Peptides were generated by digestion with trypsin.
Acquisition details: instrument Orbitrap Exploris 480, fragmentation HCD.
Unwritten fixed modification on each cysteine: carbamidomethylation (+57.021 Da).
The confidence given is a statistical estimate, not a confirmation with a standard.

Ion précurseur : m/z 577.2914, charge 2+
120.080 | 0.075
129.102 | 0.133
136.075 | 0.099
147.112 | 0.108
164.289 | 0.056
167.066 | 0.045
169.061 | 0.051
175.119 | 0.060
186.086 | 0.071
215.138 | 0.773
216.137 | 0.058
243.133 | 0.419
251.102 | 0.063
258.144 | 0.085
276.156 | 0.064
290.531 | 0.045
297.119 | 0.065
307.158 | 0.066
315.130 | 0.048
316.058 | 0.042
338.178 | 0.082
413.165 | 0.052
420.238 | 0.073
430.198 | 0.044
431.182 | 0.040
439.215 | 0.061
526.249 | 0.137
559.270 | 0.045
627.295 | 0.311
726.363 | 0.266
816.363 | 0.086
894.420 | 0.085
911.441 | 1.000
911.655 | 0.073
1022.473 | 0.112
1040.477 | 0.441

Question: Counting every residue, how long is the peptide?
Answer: 10 residues.

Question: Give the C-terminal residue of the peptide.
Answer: K (lysine).

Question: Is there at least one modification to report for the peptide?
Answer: No, none to report.

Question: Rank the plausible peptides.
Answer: {"IEGQVTSYEK": "99%"}

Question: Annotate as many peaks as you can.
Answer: 129.10 = y1-H2O+ | 136.08 = immonium Y | 147.11 = y1+ | 186.09 = internal GQ | 215.14 = a2+ | 243.13 = b2+ | 251.10 = internal SY | 258.14 = y2-H2O+ | 276.16 = y2+ | 297.12 = internal EGQ-H2O | 315.13 = internal EGQ | 439.22 = y3+ | 526.25 = y4+ | 627.30 = y5+ | 726.36 = y6+ | 894.42 = y8-NH3+ | 911.44 = y8+ | 1022.47 = y9-H2O+ | 1040.48 = y9+

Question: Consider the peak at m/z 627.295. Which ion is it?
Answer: Peak at m/z 627.295, assigned y5+: the last 5 residues (TSYEK), charge 1+.